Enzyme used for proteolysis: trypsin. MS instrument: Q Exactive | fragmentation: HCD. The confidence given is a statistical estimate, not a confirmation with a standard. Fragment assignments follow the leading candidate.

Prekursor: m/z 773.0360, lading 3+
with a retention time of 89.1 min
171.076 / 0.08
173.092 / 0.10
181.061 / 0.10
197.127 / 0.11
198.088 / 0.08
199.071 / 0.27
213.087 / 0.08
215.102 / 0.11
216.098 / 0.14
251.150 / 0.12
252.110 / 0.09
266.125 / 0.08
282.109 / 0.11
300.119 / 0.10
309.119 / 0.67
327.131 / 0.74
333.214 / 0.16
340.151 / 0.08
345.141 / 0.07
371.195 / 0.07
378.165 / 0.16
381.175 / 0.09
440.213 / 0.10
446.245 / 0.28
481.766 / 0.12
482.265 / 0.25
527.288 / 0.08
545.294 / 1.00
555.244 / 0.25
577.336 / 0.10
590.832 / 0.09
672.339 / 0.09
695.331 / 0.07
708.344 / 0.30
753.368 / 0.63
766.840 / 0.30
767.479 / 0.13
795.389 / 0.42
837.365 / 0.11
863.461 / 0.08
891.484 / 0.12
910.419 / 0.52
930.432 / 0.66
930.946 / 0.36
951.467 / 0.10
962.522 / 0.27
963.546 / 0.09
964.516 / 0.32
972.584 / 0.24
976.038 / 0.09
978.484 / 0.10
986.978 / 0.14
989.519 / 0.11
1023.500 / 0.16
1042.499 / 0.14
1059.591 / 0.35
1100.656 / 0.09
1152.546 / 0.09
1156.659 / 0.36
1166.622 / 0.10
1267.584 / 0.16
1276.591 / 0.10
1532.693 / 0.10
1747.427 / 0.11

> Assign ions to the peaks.
int SQ-H2O: 198.088
b2-H2O: 199.071
int PD: 213.087
int DV: 215.102
int SQ: 216.098
int LH: 251.150
int HQ: 266.125
int PDS-H2O: 282.109
int PDS: 300.119
b3-H2O: 327.131
y3: 333.214
b3: 345.141
b4-H2O: 440.213
y5-H2O: 527.288
y5: 545.294
b5-H2O: 555.244
b12-H2O 2+: 695.331
y13 2+: 766.840
y7: 795.389
y8: 910.419
y16 2+: 930.432
y17 2+: 986.978
y9: 1023.500
y18-NH3 2+: 1042.499
y10: 1152.546
y11: 1267.584
b11-H2O: 1276.591
y13: 1532.693

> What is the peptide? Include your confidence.
#1 ESQIDVLHQDELDSYPDSVK, almost certain

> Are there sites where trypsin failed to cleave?
None were missed.

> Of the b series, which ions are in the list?
b3.

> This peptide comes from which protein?
Nectin-3 (Nectin3, Q9JLB9), residues 452 to 471.